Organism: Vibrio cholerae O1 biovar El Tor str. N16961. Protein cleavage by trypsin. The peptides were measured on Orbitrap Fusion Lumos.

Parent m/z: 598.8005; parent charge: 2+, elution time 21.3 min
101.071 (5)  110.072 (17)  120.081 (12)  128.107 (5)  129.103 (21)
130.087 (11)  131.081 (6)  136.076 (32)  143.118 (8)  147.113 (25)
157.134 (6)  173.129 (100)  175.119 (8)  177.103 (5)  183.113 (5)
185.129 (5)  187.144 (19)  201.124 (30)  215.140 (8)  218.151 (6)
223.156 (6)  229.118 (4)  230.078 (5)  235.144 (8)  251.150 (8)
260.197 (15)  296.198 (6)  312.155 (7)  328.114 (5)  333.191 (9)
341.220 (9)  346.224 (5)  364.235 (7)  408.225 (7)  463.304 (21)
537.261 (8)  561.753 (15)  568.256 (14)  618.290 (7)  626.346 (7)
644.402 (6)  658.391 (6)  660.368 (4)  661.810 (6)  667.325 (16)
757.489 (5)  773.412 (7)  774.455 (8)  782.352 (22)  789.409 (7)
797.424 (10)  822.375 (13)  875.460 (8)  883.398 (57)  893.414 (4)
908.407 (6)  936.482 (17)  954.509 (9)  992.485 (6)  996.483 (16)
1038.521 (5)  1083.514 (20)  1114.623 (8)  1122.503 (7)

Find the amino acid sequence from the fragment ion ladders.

Precursor at m/z 598.8005 and 2+, hence neutral mass 1195.586 Da.

y-ion series, C-terminus onward, starting at 19.018 (water plus a proton):
y1 147.113: +128.095 = K
y3 408.225: +261.112 = a gap that could be F + N
y4 568.256: +160.031 = C(+57.02)
y5 667.325: +99.069 = V
y6 782.352: +115.027 = D
y7 883.398: +101.046 = T
y8 996.483: +113.085 = L/I
y9 1083.514: +87.031 = S
Between the last y ion and the whole peptide (MH+): 113.08 = L/I

Partial sequence: LSLTDVC(cam)<gap 261.112>K. Mass does not tell L from I, so L stands for either.

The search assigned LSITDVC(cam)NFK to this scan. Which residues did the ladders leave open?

261.112 = NF (calculated 261.111)
Its calculated mass is 1195.591 Da, and the precursor gives 1195.586.

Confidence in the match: 99%
Labelled peaks: 120.081 (F immonium); 129.103 (y1-H2O); 130.087 (y1-NH3); 147.113 (y1); 173.129 (a2); 183.113 (b2-H2O); 187.144 (internal IT-CO); 201.124 (b2); 215.140 (internal IT); 296.198 (b3-H2O); 408.225 (y3); 568.256 (y4); 667.325 (y5); 782.352 (y6); 883.398 (y7); 996.483 (y8); 1083.514 (y9)